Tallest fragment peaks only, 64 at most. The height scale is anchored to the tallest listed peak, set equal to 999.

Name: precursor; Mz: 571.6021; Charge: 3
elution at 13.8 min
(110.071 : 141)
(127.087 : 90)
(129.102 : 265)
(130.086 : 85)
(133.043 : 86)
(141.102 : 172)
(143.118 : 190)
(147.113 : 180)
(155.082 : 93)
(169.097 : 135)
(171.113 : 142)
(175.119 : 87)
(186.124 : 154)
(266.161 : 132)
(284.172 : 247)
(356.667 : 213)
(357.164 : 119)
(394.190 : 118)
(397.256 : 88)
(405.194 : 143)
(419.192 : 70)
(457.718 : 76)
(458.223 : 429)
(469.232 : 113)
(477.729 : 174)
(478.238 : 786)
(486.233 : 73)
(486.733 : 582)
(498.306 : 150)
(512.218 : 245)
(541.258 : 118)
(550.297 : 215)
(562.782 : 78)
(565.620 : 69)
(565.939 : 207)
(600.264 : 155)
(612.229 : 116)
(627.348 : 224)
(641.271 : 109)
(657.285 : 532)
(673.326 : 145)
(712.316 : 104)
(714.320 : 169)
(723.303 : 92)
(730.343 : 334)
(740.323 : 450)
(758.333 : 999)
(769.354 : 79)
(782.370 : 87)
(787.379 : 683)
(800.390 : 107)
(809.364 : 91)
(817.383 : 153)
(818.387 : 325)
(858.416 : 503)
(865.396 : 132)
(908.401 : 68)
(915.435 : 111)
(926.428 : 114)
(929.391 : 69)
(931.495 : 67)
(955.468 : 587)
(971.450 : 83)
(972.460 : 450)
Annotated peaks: y1 = 147.113, y2 = 284.172, y3 = 397.256, y4 = 498.306, y5 = 627.348, y6 = 787.379, y6++ = 394.190, y7 = 858.416, y8 = 955.468, y8++ = 478.238, b6 = 600.264, b7 = 657.285, b8 = 758.333, b10 = 926.428, y1-H2O = 129.102, y1-NH3 = 130.086, y2-H2O = 266.161, y8-H2O++ = 469.232, b8-H2O = 740.323, b9-H2O++ = 419.192, a8 = 730.343, internal PA-CO = 141.102, internal PA = 169.097, imm H = 110.071, imm C(cam) = 133.043
Proposed peptide: KPDDSGGTPAC[+57.0215]ETLHK
Confidence: 0.99
Molecular formula: C70H113N21O27S; Calculated monoisotopic mass: 1711.7835 Da; Error: +0.5 ppm; Protein: AT hook motif domain-containing protein (TGME49_278750, S8ESJ7)

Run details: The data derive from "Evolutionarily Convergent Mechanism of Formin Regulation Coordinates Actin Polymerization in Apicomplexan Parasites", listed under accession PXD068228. Species sampled: Toxoplasma gondii ME49. Recorded for this sample: strain: ME49; extract: in-gel tryptic digest. Cleavage enzyme: trypsin. Acquisition instrument: Orbitrap Eclipse.